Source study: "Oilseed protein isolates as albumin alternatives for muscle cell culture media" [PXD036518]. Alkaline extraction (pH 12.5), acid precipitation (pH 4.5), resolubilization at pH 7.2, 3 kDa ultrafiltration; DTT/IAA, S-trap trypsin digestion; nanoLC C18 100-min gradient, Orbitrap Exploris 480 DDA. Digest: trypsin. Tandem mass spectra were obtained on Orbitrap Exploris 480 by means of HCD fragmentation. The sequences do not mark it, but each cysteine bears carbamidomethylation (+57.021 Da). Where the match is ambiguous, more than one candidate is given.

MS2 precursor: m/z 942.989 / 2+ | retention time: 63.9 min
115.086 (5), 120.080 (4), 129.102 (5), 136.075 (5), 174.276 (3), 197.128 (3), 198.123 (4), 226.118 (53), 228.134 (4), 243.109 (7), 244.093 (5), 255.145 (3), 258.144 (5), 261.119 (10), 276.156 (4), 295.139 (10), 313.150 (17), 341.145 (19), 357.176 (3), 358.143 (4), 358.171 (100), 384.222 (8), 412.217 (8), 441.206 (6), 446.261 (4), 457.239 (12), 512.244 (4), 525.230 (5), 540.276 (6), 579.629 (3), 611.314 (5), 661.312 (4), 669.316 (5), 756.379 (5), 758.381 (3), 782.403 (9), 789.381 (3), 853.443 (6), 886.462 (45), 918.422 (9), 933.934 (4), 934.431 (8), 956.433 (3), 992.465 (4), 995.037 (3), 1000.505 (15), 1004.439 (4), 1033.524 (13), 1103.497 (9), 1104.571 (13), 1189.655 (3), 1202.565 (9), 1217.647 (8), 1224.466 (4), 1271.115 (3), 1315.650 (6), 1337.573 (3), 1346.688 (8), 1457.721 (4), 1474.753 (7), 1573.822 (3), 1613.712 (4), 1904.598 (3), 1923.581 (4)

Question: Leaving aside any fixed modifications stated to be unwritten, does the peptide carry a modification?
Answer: No modification to report.

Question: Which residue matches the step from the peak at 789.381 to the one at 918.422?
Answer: With a residue mass of 129.043, glutamate (E) matches the gap of 129.041.

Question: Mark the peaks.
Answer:
261.119,y2 +QN
358.171,y3 +P
457.239,y4 +V
661.312,b6
789.381,b7 +Q
918.422,b8 +E
1103.497,b10 +GQ
1202.565,b11 +V
1315.650,b12 +L
243.109,y2-H2O
244.093,y2-NH3
341.145,y3-NH3
120.080,imm(F)

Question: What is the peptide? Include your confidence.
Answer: VFDGELQEGQVLIVPQN
Conf.: very high

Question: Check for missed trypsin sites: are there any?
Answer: Zero.

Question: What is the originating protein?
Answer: Glycinin G3 (GY3, P11828, Glycine max), residues 387 to 403.